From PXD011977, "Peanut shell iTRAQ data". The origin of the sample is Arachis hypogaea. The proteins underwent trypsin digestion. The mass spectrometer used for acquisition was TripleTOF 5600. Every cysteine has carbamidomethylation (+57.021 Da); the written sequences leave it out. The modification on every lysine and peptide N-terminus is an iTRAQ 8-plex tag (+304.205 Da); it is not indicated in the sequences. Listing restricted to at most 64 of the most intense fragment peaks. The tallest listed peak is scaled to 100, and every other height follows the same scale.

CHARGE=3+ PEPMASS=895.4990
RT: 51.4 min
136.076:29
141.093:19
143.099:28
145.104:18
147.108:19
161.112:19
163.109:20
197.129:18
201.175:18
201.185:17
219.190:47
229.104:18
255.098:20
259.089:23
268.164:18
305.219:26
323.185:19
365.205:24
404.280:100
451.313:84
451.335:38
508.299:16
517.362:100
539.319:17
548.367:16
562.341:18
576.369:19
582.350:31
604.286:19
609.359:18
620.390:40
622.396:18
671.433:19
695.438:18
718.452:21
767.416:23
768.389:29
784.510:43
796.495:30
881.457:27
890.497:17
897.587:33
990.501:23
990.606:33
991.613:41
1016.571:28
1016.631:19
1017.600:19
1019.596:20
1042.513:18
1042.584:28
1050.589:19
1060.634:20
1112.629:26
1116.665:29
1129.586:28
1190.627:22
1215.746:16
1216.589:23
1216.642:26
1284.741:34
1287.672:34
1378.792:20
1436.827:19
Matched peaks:
y1 451.313
y2 582.350
y3 695.438
y4 796.495
y7 1129.586
y8 1216.642
y9 1287.672
b1 404.280
b2 517.362
b4 671.433
b5 784.510
b11 1284.741
int. LPG 268.164
Leading candidate: VLPGLLGGSADLASSN[+0.9840]MTLMK
Confidence: 0.90
Next best: none found
Modified residues: deamidation on N16
Elemental formula: C103[13C]14H202N28[15N]2O36S2
Precursor error: +0.1 ppm
Matched intensity: 32%
Bond coverage: 12 of 20
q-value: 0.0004
Source protein: transketolase (Ahy_A02g006335, A0A445EA33)
Position in protein: 444-464
Species: Arachis hypogaea
Neutral mass: 2683.475 Da